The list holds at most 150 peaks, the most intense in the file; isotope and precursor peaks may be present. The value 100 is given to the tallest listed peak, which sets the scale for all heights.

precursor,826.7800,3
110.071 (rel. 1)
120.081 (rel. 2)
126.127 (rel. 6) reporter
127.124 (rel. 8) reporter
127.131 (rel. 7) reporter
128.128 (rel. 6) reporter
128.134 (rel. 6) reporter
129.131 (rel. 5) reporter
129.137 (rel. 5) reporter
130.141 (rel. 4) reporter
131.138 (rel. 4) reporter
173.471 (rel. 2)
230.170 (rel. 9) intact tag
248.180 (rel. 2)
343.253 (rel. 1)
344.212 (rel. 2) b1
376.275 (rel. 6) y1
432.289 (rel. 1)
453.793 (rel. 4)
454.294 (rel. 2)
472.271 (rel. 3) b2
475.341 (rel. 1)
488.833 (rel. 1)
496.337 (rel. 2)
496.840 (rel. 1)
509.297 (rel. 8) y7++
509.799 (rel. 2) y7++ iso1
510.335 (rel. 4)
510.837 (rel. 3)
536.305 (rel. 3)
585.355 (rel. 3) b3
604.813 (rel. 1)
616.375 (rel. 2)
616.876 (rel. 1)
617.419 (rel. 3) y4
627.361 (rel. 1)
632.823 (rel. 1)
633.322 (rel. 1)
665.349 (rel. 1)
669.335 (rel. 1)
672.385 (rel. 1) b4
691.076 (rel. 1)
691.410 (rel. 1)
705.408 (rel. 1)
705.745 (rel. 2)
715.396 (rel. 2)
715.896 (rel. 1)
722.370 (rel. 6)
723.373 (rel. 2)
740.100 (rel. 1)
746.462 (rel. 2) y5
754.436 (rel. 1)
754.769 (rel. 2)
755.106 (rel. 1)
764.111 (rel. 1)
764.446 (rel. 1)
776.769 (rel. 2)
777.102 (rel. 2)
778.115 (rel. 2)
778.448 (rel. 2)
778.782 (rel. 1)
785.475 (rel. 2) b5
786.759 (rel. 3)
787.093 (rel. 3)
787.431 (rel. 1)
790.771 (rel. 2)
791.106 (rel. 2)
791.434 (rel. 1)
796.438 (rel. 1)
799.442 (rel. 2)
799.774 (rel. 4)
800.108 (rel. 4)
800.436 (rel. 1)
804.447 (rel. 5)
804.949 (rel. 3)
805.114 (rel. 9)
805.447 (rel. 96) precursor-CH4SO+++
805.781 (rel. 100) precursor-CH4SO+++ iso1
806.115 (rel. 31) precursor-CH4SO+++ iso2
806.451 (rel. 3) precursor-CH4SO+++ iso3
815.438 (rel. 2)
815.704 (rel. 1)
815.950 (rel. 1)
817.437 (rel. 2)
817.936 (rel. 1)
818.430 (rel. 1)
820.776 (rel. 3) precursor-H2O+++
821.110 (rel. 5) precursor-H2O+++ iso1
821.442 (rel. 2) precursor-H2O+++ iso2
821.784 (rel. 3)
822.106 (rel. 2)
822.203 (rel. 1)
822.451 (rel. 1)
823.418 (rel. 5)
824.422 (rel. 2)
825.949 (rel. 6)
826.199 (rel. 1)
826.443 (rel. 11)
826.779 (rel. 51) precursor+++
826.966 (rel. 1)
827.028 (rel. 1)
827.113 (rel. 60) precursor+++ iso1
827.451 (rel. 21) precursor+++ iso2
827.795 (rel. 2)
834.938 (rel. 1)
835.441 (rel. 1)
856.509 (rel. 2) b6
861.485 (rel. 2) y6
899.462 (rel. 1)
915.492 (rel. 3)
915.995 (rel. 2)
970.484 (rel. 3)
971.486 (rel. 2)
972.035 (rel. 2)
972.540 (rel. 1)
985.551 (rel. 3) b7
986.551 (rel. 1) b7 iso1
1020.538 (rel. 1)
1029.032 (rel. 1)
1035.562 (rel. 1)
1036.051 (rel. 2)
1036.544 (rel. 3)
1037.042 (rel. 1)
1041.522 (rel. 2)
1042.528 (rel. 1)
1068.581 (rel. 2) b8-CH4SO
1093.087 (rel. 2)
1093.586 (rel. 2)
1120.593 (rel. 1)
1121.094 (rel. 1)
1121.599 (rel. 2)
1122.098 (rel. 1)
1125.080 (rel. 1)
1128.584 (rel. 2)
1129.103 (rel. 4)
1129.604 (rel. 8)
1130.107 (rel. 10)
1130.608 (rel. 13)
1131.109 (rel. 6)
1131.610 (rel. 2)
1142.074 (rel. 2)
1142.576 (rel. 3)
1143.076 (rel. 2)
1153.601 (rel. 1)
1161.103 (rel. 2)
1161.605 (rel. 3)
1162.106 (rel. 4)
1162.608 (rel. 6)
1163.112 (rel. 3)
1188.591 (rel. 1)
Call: [+229.1629]-NQISLAEM[+15.9949]ITDRDEGALK[+229.1629] (fairly confident, 90%)
Modified residues: a TMT 6/10/11-plex tag on the N-terminus, oxidation on M8 and a TMT 6/10/11-plex tag on K18 | Formula: C99[13C]8H182N26[15N]2O36S | Calculated monoisotopic mass: 2477.3201 Da | Mass error: -0.8 ppm | Cleavages seen: 12 of 17 | Observed mass: 2477.318 Da

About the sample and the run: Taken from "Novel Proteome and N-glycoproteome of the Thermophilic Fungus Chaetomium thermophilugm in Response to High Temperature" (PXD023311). The sample comes from Thermochaetoides thermophila. The sample: strain: CGMCC 3.17990; material: mycelium; medium: CCM medium; time: 3 days growth; temperature: 30, 50 and 55 °C mixed in one TMT set; fraction: 15. Cleaved with trypsin. Note that the data were acquired on Q Exactive Plus with HCD fragmentation.